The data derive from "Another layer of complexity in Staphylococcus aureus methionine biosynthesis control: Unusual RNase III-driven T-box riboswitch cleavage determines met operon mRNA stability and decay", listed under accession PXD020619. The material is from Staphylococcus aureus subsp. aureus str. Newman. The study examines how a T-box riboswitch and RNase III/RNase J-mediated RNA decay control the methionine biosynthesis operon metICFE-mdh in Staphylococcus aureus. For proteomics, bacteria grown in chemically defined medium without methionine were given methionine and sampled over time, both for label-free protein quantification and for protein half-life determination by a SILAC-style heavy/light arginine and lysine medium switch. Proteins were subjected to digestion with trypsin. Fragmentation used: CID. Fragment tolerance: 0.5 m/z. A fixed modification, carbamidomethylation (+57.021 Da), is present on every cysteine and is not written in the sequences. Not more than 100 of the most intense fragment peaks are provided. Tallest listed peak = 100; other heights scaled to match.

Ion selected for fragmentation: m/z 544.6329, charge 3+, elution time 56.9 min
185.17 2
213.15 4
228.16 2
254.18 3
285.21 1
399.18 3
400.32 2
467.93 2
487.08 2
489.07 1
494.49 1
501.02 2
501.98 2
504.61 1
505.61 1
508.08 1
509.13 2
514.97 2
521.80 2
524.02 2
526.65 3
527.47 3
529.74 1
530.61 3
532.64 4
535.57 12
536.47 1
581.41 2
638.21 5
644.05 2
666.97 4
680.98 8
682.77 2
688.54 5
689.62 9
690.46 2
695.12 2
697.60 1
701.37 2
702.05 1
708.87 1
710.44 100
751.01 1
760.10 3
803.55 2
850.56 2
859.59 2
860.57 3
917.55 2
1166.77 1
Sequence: IVSGGTDNHLVAVDVK(+8)
Estimated confidence: 99%
Other candidates: none
Mods: a heavy SILAC label on K16; Elemental formula: C64[13C]6H118N18[15N]2O24; Calculated mass: 1630.8770 Da; Mass error: -0.1 ppm; Intensity explained: 59%; Source protein: Serine hydroxymethyltransferase (glyA, A6QIV7); Residues: 303-318; Measured neutral mass: 1630.877 Da; Residues whose order the peaks leave open: G4-D14, V15-K16
Annotated peaks:
y2+	254.18
y13++	666.97
y14++	710.44
y15++	760.10
b2+	213.15
b14++	689.62
y14-H2O++	701.37
b14-H2O++	680.98